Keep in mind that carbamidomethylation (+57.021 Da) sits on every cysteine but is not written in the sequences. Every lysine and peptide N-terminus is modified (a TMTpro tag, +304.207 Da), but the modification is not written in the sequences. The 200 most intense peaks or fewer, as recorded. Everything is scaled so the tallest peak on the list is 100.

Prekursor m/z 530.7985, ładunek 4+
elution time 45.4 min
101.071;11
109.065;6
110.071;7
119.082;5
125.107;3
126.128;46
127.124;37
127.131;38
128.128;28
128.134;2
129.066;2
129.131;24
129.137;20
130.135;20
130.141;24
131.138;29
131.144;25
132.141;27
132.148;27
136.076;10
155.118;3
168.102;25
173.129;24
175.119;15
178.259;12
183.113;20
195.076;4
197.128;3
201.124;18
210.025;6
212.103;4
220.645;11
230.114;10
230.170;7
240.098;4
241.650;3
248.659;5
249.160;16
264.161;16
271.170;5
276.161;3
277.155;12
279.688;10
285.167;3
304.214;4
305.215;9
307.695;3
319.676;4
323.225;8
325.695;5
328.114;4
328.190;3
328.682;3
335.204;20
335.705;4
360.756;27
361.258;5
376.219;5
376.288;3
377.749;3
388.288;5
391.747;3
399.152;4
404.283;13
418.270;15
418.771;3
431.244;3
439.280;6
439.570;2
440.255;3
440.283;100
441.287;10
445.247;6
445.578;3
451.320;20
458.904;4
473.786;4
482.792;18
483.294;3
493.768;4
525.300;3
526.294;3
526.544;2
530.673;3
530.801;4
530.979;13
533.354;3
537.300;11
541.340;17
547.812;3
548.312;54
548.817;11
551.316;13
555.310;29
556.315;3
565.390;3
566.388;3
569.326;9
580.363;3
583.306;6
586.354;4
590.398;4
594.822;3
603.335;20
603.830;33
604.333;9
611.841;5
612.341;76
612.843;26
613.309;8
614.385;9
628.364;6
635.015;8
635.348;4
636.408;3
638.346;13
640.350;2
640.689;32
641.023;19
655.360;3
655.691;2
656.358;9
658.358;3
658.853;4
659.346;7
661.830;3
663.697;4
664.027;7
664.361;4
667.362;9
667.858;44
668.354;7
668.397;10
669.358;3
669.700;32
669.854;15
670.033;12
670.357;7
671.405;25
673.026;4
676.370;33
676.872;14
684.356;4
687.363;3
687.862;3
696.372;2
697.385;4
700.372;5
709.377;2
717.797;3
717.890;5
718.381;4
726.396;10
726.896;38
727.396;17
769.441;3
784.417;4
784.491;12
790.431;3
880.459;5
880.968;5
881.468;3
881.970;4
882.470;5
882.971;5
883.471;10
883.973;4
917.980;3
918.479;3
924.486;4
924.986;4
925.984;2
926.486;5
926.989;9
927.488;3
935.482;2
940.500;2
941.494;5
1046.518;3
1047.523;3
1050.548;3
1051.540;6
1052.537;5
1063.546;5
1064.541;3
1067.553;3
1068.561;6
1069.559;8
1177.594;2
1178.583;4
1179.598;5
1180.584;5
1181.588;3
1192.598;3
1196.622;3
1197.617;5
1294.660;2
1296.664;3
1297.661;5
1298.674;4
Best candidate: LSYTQQMEDLKR
Confidence: near certain
Error: +2.6 ppm
Share of listed intensity explained: 45%
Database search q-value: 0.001
Source protein: Myosin-6 (Myh6, Q02566)
Residues: 1308-1319
Marked peaks: 175.119: y1, 304.214: y2++, 360.756: y3++, 418.270: y4++, 482.792: y5++, 548.312: y6++, 612.341: y7++, 676.370: y8++, 726.896: y9++, 668.397: b3, 769.441: b4, 590.398: y2-NH3, 473.786: y5-H2O++, 603.335: y7-H2O++, 603.830: y7-NH3++, 667.362: y8-H2O++, 667.858: y8-NH3++, 717.890: y9-H2O++, 718.381: y9-NH3++, 526.294: precursor-H2O++++, 526.544: precursor-NH3++++, 530.801: precursor++++, 101.071: imm(Q), 136.076: imm(Y), 305.215: tag ion, 126.128: tag reporter, 127.124: tag reporter, 127.131: tag reporter, 128.128: tag reporter, 128.134: tag reporter, 129.131: tag reporter, 129.137: tag reporter, 130.135: tag reporter, 130.141: tag reporter, 131.138: tag reporter, 131.144: tag reporter, 132.141: tag reporter, 132.148: tag reporter, 361.258: y3++ iso1, 418.771: y4++ iso1, 483.294: y5++ iso1, 548.817: y6++ iso1, 604.333: y7-NH3++ iso1, 612.843: y7++ iso1, 668.354: y8-NH3++ iso1, 676.872: y8++ iso1, 727.396: y9++ iso1

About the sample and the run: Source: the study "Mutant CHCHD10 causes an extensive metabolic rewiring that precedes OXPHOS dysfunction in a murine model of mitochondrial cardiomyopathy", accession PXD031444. Origin (species): Mus musculus. Conditions of this sample: material: heart. Proteolytic enzyme: trypsin. Instrument = Orbitrap Fusion Lumos; fragmentation = HCD.